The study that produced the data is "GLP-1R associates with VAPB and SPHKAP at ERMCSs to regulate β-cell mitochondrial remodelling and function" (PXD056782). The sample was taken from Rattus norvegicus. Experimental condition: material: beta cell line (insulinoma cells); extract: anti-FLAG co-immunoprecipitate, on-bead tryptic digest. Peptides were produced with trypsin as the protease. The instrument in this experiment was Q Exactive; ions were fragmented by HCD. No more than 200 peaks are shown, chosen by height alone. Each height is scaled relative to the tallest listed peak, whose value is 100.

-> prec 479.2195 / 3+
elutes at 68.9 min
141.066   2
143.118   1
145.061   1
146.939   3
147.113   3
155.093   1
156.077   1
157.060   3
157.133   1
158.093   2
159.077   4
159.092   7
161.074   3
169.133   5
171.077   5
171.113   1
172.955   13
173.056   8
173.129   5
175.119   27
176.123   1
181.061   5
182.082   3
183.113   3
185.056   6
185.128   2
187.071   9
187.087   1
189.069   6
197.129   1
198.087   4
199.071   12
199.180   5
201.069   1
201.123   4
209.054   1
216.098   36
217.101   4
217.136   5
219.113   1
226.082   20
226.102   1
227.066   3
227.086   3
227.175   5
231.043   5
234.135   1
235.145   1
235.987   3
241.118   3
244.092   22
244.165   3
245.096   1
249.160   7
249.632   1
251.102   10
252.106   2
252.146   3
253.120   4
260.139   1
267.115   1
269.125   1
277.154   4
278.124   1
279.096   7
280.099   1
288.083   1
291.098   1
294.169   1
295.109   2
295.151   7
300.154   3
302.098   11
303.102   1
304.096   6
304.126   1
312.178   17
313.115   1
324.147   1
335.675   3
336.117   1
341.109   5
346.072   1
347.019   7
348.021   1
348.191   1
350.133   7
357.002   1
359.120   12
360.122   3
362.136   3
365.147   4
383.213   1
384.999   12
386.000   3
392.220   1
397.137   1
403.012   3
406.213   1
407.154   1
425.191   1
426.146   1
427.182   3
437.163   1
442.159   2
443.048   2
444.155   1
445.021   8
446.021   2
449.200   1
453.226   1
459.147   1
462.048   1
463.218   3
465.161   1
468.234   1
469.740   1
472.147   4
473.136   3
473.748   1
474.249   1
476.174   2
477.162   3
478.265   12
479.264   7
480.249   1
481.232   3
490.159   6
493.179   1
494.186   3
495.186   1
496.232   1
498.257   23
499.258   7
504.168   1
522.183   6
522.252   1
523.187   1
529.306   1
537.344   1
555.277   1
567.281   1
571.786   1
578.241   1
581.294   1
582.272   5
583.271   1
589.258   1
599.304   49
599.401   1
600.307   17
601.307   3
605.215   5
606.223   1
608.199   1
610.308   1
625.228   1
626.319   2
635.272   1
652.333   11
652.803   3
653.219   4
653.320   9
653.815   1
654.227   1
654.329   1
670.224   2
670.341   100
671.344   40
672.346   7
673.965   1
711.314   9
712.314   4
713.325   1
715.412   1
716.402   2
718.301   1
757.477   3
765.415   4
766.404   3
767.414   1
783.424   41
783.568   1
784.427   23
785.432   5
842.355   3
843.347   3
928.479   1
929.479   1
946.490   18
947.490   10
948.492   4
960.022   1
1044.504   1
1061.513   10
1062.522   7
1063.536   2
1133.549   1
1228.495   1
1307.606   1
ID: MGDADYLATWHR [almost certain]
Elemental formula: C63H90N18O19S
Error: +1.1 ppm
Intensity explained: 64%
Bonds covered: 11 of 11
Neutral mass: 1434.637 Da
Peak labels:
mz,ion
175.119,y1
312.178,y2
498.257,y3
249.632,y3++
599.304,y4
300.154,y4++
670.341,y5
335.675,y5++
783.424,y6
392.220,y6++
946.490,y7
473.748,y7++
1061.513,y8
652.803,y11++
189.069,b2
304.096,b3
490.159,b5
653.219,b6
158.093,y1-NH3
294.169,y2-H2O
295.151,y2-NH3
480.249,y3-H2O
481.232,y3-NH3
241.118,y3-NH3++
581.294,y4-H2O
582.272,y4-NH3
652.333,y5-H2O
653.320,y5-NH3
765.415,y6-H2O
766.404,y6-NH3
383.213,y6-H2O++
928.479,y7-H2O
522.252,y8-H2O++
472.147,b5-H2O
161.074,a2
625.228,a6
145.061,internal GD-CO
157.133,internal LA-CO
159.077,internal DA-CO
173.056,internal GD
185.128,internal LA
187.071,internal DA
244.092,internal GDA
249.160,internal YL-CO
251.102,internal DY-CO
277.154,internal YL
279.096,internal DY
302.098,internal DAD
324.147,internal WH
348.191,internal YLA
350.133,internal ADY
359.120,internal GDAD
425.191,internal TWH
463.218,internal ADYL
465.161,internal DADY
496.232,internal ATWH
159.092,imm W
176.123,y1 isotope
245.096,internal GDA isotope
252.106,internal DY-CO isotope
280.099,internal DY isotope
303.102,internal DAD isotope
360.122,internal GDAD isotope
474.249,y7++ isotope
499.258,y3 isotope
583.271,y4-NH3 isotope
600.307,y4 isotope
601.307,y4 2nd isotope
654.227,b6 isotope
654.329,y5-NH3 isotope
671.344,y5 isotope
672.346,y5 2nd isotope
784.427,y6 isotope
785.432,y6 2nd isotope
929.479,y7-H2O isotope
947.490,y7 isotope
948.492,y7 2nd isotope
1062.522,y8 isotope